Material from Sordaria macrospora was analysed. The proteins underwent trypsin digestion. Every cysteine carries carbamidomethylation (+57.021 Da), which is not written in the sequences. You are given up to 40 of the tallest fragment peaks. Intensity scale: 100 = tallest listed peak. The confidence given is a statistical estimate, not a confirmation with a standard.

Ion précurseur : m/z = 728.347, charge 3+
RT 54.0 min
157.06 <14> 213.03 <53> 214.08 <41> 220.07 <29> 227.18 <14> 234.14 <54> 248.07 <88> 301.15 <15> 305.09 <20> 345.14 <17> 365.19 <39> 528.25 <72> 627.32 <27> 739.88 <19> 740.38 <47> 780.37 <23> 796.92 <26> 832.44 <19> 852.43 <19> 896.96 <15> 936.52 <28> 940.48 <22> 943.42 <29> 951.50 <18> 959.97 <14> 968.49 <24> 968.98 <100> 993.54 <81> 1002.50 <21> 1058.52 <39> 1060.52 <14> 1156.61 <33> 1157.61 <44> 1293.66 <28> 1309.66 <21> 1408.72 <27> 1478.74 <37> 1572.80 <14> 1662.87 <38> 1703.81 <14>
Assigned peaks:
- y2, 234.14
- y3, 365.19
- y4, 528.25
- y5, 627.32
- y8, 936.52
- y9, 993.54
- y10, 1156.61
- y11, 1293.66
- y14, 1478.74
- y14++, 739.88
- y16, 1662.87
- y19++, 968.49
- b2, 248.07
- b3, 305.09
- y19-NH3++, 959.97
- a2, 220.07
- internal GSEA, 345.14
- y10 isotope, 1157.61
Proposed peptides:
* SCGSEAIGGAHYGPVLVYMSK 0.99
PTMs: only the fixed ones
Chemical formula: C95H147N25O30S2
Theoretical neutral mass: 2182.0187 Da
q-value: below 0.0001
Protein match: lytic cellulose monooxygenase (C4-dehydrogenating) (SMACR_04518, A0A8S8ZR64)
Protein positions: 132-152